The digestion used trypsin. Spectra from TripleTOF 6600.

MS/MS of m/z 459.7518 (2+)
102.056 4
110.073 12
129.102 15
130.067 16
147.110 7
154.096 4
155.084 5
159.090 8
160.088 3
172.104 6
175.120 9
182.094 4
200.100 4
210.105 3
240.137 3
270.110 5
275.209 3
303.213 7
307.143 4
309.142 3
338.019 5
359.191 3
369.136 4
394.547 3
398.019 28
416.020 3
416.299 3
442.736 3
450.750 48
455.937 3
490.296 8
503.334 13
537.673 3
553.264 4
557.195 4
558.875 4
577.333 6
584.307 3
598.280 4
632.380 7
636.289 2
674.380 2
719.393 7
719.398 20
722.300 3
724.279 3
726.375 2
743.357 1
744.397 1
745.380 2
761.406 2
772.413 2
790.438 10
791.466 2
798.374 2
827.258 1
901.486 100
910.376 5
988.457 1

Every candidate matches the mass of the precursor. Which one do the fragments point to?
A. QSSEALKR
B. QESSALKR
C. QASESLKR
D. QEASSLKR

Best fit: C
b and y ions that find a matching peak: 5 for A, 5 for B, 9 for C and 6 for D.

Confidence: 99%
Fragment ions: 450.75: p-H2O²⁺, 719.40: y6, 503.33: y4, 790.44: y7, 175.12: y1, 632.38: y5, 303.21: y2, 270.11: b3-NH3, 182.09: b2-H2O, 200.10: b2, 102.06: E immonium, 598.28: b6-H2O, 416.30: y3, 726.38: b7-H2O, 744.40: b7